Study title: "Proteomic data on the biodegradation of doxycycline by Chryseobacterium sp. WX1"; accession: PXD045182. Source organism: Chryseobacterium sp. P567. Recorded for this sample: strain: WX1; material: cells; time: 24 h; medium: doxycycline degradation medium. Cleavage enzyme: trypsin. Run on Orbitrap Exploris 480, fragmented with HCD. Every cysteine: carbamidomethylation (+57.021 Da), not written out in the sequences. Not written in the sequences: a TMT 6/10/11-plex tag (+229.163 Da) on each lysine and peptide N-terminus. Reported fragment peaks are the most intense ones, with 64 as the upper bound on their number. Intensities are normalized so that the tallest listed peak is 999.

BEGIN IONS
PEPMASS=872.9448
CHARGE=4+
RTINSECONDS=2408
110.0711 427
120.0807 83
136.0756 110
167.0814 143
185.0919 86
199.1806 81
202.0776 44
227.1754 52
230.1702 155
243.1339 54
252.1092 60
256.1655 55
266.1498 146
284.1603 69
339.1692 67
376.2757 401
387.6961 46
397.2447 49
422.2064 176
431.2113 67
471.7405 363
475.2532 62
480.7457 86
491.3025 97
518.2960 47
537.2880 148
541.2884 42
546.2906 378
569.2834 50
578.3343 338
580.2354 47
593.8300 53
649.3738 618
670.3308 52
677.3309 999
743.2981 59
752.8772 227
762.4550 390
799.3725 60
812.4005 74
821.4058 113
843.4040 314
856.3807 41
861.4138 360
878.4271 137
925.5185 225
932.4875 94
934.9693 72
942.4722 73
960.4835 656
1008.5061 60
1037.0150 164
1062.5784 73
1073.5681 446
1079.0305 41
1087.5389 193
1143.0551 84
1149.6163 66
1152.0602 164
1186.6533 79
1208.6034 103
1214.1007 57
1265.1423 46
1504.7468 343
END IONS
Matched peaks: 376.28 [y1]; 491.30 [y2]; 578.33 [y3]; 649.37 [y4]; 762.46 [y5]; 925.52 [y6]; 1062.58 [y7]; 1149.62 [y8]; 1504.75 [y11]; 752.88 [y11²⁺]; 821.41 [y12²⁺]; 878.43 [y13²⁺]; 934.97 [y14²⁺]; 1008.51 [y15²⁺]; 1037.02 [y16²⁺]; 1087.54 [y17²⁺]; 1152.06 [y18²⁺]; 1208.60 [y19²⁺]; 1265.14 [y20²⁺]; 475.25 [b2]; 546.29 [b3]; 677.33 [b4]; 861.41 [b6]; 960.48 [b7]; 1073.57 [b8]; 1186.65 [b9]; 1214.10 [b20²⁺]; 812.40 [y12-H2O²⁺]; 1079.03 [y17-NH3²⁺]; 1143.06 [y18-H2O²⁺]; 843.40 [b6-H2O]; 942.47 [b7-H2O]; 518.30 [a3]; 932.49 [a7]; 167.08 [internal PS-H2O]; 185.09 [internal PS]; 199.18 [internal LI-CO]; 227.18 [internal LI]; 243.13 [internal IE]; 252.11 [internal NH]; 266.15 [internal PSV-H2O]; 284.16 [internal PSV]; 397.24 [internal PSVL]; 580.24 [internal PEESH]; 743.30 [internal PEESHY]; 110.07 [immonium H]; 120.08 [immonium F]; 136.08 [immonium Y]; 230.17 [tag ion]
Candidate: MNAMPSVLIETGFINHPEESHYIASDK (confident, 99%)
PTMs: only the fixed ones
Monoisotopic mass: 3487.7522 Da
Matched intensity: 87%
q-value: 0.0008
Protein match: N-acetylmuramoyl-L-alanine amidase (EU348_12515, A0A411DU74)
Residues: 197-223